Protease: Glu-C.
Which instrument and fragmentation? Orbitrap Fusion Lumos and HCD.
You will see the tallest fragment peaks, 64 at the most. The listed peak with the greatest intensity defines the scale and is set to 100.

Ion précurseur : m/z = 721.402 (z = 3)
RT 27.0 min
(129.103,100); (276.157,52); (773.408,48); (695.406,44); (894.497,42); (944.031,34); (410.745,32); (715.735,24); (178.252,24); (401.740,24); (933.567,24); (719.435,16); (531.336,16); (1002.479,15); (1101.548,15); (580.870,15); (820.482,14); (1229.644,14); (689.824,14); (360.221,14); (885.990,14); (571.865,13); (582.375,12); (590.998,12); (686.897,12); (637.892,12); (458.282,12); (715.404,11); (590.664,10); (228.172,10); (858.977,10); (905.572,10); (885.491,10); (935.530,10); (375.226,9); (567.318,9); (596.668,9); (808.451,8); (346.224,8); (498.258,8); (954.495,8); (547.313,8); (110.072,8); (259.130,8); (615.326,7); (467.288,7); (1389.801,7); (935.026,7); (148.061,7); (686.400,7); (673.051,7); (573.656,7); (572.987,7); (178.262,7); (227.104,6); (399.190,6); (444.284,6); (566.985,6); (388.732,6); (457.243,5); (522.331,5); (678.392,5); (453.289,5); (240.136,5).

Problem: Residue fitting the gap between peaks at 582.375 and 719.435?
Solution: Observed difference: 137.060. Matching residue: histidine (H). Residue mass: 137.059.

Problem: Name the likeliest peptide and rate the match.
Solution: AARLGIHTIKVNDPETAVKE (0.99)

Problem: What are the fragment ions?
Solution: y2 at 276.157, y7 at 773.408, b13^2 at 695.406, b17^2 at 894.497, b18^2 at 944.031, b8^2 at 410.745, parent-NH3^3 at 715.735, b8-H2O^2 at 401.740, b9 at 933.567, b7 at 719.435, b10^2 at 531.336, y9 at 1002.479, y10 at 1101.548, b11^2 at 580.870, b8 at 820.482, y11 at 1229.644, b7^2 at 360.221, b17-NH3^2 at 885.990, b11-H2O^2 at 571.865, b6 at 582.375, b13-NH3^2 at 686.897, b12^2 at 637.892, b9-H2O^2 at 458.282, parent-H2O^3 at 715.404, int KV at 228.172, b16^2 at 858.977, a9 at 905.572, b17-H2O^2 at 885.491, b18-H2O^2 M+1 at 935.530, y3 at 375.226, b15^2 at 808.451, int PETAV at 498.258, y5 at 547.313, immonium H at 110.072, y2-NH3 at 259.130, y11^2 at 615.326, b9^2 at 467.288, b13 at 1389.801, b18-H2O^2 at 935.026, y1 at 148.061, b13-H2O^2 at 686.400, int PE at 227.104, int PETA at 399.190, int KVND at 457.243, b10-H2O^2 at 522.331

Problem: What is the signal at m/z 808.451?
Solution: m/z 808.451 is labelled b15^2, which refers to the first 15 residues (AARLGIHTIKVNDPE), charge 2+.